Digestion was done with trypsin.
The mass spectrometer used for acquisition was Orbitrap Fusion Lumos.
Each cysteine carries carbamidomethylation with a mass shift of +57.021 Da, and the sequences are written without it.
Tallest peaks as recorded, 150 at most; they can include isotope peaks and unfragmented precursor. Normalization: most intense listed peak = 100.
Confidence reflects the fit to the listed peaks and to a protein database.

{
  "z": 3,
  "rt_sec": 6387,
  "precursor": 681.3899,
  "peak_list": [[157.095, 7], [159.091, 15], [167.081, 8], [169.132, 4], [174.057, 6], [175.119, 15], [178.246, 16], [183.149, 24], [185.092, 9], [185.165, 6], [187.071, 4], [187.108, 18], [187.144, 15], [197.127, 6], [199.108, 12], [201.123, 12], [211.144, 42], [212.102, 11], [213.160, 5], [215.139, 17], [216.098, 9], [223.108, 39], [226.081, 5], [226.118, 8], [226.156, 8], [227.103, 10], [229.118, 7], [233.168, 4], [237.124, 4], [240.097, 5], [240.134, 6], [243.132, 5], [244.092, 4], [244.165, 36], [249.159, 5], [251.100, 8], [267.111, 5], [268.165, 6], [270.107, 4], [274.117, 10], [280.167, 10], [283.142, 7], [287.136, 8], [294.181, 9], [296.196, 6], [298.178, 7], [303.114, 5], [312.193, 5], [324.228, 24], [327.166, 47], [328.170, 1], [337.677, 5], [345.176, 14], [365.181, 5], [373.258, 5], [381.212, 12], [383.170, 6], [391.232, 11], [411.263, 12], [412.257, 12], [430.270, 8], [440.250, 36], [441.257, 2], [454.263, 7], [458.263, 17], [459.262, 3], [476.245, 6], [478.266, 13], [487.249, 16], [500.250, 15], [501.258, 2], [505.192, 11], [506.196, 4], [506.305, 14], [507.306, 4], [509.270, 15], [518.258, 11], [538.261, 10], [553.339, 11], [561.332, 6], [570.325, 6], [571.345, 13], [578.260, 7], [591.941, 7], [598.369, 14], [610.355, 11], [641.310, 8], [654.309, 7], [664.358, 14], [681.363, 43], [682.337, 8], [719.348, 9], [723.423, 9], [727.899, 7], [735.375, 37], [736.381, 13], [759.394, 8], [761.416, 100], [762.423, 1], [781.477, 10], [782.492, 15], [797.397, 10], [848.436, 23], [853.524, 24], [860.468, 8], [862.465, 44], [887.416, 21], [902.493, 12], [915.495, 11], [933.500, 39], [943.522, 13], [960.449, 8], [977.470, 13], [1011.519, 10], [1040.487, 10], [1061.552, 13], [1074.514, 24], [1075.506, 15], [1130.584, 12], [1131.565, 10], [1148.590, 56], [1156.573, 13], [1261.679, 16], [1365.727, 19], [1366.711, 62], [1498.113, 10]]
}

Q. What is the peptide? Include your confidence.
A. SGVTIIPLISQATPSVSFPK
Posterior probability: 99%
Competing matches: -

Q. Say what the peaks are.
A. 244.17 y2, 391.23 y3, 478.27 y4, 664.36 y6, 761.42 y7, 381.21 y7^2, 862.47 y8, 933.50 y9, 1061.55 y10, 1148.59 y11, 1261.68 y12, 345.18 b4, 458.26 b5, 571.35 b6, 781.48 b8, 226.16 y2-18, 280.17 y5-18^2, 915.50 y9-18, 1130.58 y11-18, 1131.57 y11-17, 727.90 y14-17^2, 226.12 b3-18, 327.17 b4-18, 440.25 b5-18, 553.34 b6-18, 287.14 internal SQA, 324.23 internal IIP, 518.26 internal PSVSF, 610.36 internal PLISQA, 328.17 b4-18+i, 441.26 b5-18+i, 762.42 y7+i

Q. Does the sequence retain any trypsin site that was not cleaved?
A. No.

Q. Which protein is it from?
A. Malate dehydrogenase (g.17591, A0A1B6F1E5, Cuerna arida), residues 205 to 224.

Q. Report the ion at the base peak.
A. m/z 761.416 = y7; the last 7 residues (PSVSFPK), charge 1+.